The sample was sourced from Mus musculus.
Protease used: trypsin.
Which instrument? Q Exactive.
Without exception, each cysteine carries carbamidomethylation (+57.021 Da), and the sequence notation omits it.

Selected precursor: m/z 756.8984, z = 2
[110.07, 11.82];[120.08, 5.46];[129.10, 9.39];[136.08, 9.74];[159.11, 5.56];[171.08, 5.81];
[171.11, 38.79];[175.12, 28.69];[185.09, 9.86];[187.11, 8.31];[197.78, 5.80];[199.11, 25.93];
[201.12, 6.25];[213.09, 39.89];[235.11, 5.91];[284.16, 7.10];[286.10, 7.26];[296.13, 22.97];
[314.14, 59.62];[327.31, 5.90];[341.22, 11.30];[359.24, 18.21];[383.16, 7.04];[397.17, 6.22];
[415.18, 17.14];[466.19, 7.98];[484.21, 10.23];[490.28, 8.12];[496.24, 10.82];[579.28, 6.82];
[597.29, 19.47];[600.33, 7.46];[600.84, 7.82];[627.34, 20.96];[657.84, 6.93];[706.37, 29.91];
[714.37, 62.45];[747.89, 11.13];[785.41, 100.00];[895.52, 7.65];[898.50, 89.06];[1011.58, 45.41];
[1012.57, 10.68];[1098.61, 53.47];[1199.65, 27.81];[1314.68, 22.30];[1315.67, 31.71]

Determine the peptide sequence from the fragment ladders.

Precursor neutral mass is 1511.782 Da (m/z 756.8984, charge state 2+).

With water plus a proton (19.018) as the starting point, the y ladder from the C-terminus reads:
y1 175.12: +156.10 = R
y3 359.24: +184.12 = a gap that fits A + L/I (order open)
y4 490.28: +131.04 = M
y5 627.34: +137.06 = H
y6 714.37: +87.03 = S
y7 785.41: +71.04 = A
y8 898.50: +113.09 = L/I
y9 1011.58: +113.08 = L/I
y10 1098.61: +87.03 = S
y11 1199.65: +101.04 = T
y12 1314.68: +115.03 = D
Between the last y ion and the whole peptide (MH+): 198.11 = a gap that fits P + T (order open)

b ladder, starting at 1.007 for a proton, read from the N-terminus:
b2 199.11: +198.10 = a gap that fits P + T (order open)
b3 314.14: +115.03 = D
b4 415.18: +101.04 = T

Partial sequence: [198.10]DTSLLASHM[184.12]R. Any L could be I.

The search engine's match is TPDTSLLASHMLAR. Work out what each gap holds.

198.10 Da is TP, whose residues add up to 198.100.
184.12 Da is LA, whose residues add up to 184.121.
Peptide mass: 1511.777 Da (calculated).

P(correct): 0.99
Peak annotations:
ion	m/z
y7	785.41
y8	898.50
y6	714.37
b3	314.14
y10	1098.61
y9	1011.58
int(PD)	213.09
a2	171.11
y13^2	706.37
y1	175.12
y11	1199.65
b2	199.11
b3-H2O	296.13
y12	1314.68
y5	627.34
b6-H2O	597.29
y3	359.24
b4	415.18
H immonium	110.07
parent-H2O^2	747.89
b5-H2O	484.21
int(PD-CO)	185.09
y4	490.28
y11^2 M+1	600.84
y11^2	600.33
y12^2	657.84
int(SL)	201.12
b4-H2O	397.17